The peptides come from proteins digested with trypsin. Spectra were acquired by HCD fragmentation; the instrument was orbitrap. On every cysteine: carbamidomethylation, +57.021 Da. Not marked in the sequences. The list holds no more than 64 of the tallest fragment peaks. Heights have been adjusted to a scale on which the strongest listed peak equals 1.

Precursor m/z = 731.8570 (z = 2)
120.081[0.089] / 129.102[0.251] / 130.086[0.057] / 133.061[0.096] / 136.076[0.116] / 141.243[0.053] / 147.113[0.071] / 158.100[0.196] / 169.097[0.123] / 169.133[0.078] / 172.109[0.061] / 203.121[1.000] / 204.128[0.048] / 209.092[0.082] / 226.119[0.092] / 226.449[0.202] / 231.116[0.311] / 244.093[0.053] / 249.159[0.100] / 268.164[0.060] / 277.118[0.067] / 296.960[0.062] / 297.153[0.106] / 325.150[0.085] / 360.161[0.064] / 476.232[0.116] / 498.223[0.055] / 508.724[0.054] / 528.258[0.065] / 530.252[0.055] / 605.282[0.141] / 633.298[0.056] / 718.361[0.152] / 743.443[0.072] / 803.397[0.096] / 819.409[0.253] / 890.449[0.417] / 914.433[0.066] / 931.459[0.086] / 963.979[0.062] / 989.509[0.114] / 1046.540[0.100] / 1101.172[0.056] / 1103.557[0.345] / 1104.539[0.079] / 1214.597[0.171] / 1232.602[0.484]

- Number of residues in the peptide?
  The peptide has 14 residues.

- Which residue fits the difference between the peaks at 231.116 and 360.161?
  A difference of 129.045 is observed; it matches glutamate (E), residue mass 129.043.

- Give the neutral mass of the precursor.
  Take the m/z, subtract 1.00728, multiply what remains by 2, and you get 1461.699 Da.

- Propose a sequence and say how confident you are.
  1) MVEGGVATIEDVDK, almost certain, 99%

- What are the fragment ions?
    129.102 y_1-H2O
  130.086 y_1-NH3
  147.113 y_1
  203.121 a_2
  231.116 b_2
  244.093 int(EGG)
  360.161 b_3
  476.232 y_4
  605.282 y_5
  718.361 y_6
  819.409 y_7
  890.449 y_8
  989.509 y_9
  1046.540 y_10
  1103.557 y_11
  1214.597 y_12-H2O
  1232.602 y_12

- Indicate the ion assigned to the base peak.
  m/z 203.121 is due to a_2, that is, the first 2 residues (MV), charge 1+, minus CO.